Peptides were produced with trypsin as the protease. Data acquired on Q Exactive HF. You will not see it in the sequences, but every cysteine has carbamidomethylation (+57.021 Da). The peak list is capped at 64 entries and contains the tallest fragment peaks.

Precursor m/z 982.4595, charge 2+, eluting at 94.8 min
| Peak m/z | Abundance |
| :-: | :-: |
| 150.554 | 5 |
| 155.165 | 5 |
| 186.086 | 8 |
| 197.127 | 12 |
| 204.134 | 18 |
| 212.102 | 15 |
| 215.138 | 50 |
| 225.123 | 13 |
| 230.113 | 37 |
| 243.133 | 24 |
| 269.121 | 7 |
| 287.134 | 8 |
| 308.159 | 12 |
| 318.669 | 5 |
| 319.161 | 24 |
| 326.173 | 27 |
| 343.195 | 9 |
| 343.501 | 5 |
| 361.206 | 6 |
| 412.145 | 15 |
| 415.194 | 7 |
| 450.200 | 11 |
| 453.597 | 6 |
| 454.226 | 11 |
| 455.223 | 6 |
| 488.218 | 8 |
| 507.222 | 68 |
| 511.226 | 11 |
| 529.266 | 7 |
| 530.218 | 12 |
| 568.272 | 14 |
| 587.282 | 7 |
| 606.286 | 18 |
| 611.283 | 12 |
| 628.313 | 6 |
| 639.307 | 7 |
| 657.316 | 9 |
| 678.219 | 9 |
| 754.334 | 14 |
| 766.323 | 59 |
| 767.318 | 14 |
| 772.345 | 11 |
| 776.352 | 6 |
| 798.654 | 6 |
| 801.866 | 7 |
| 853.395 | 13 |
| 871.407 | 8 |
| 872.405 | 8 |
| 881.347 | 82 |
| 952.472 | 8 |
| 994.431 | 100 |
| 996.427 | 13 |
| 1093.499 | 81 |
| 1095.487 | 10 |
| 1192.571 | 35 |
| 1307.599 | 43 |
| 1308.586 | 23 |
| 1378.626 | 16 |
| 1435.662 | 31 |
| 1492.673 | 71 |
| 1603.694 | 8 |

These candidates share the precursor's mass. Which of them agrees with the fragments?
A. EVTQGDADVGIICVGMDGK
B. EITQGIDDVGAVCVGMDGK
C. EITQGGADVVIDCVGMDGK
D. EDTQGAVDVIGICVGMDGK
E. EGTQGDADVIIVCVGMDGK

C (EITQGGADVVIDCVGMDGK). b and y ions that find a matching peak: 6 for A, 11 for B, 19 for C, 6 for D and 6 for E.

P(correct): 99%
Annotated peaks: int(QG) 186.086, y2 204.134, int(TQ-H2O) 212.102, a2 215.138, b2-H2O 225.123, int(TQ) 230.113, b2 243.133, int(TQG) 287.134, y3 319.161, b3-H2O 326.173, int(ITQ) 343.195, y4 450.200, b4-H2O 454.226, int(VIDC) 488.218, y5 507.222, b5 529.266, b6-H2O 568.272, y6 606.286, b7-H2O 639.307, b7 657.316, b8-H2O 754.334, y7 766.323, b8 772.345, y16-H2O^2 801.866, b9-H2O 853.395, b9 871.407, b9 M+1 872.405, y8 881.347, b10-H2O 952.472, y9 994.431, y10 1093.499, y11 1192.571, y12 1307.599, y13 1378.626, y14 1435.662, y15 1492.673, y16-NH3 1603.694